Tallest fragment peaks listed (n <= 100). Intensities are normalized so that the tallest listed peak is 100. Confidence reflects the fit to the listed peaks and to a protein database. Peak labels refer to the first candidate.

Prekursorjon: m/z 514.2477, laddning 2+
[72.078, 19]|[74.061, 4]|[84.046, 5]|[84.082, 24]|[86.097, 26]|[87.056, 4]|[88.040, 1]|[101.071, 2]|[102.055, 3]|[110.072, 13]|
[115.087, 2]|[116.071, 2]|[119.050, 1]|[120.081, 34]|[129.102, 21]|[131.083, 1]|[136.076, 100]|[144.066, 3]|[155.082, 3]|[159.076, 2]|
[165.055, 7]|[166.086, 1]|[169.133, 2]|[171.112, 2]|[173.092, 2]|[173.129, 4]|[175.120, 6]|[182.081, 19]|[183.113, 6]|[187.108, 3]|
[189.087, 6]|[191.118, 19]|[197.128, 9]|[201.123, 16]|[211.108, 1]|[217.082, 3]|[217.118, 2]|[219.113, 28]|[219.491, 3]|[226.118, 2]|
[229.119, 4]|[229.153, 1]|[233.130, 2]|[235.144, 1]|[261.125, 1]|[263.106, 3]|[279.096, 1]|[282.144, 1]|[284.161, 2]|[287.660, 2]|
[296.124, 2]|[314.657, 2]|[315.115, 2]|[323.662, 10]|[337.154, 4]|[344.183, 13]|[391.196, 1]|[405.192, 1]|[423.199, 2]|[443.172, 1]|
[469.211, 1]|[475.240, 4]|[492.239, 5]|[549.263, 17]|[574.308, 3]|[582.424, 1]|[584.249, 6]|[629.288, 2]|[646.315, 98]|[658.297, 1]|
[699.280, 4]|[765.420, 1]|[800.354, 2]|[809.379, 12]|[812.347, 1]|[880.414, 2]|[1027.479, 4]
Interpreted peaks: 175.120 -> y1 +R, 391.196 -> y3 +SE, 492.239 -> y4 +T, 549.263 -> y5 +G, 646.315 -> y6 +P, 323.662 -> y6 2+, 809.379 -> y7 +Y, 405.192 -> y7 2+, 880.414 -> y8 +A, 219.113 -> b2 +FA, 629.288 -> y6-NH3, 314.657 -> y6-H2O 2+, 191.118 -> a2, 1027.479 -> precursor, 131.083 -> internal-GT-CO, 155.082 -> internal-PG, 159.076 -> internal-GT, 189.087 -> internal-TS, 217.082 -> internal-SE, 233.130 -> internal-YP-CO, 261.125 -> internal-YP, 74.061 -> Imm-T, 84.046 -> Imm-E-H2O, 102.055 -> Imm-E, 120.081 -> Imm-F, 136.076 -> Imm-Y
Peptide call: FAYPGTSER - 99%
Mods: none
Chemical formula: C46H66N12O15
Matched intensity: 58%
Cleavages seen: 7 of 8
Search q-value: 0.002
Source protein: Homeobox protein Hox-D13 (HOXD13, P35453)
Residues: 74-82
Protein's organism: Homo sapiens
Observed mass: 1026.481 Da
Residues the ladder does not order: S7-E8

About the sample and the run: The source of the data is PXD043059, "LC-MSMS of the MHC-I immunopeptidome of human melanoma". The material is from Homo sapiens. Recorded for this sample: extract: MHC class I immunoprecipitated peptides. These are peptides measured without any protease digest. For these measurements the instrument was orbitrap.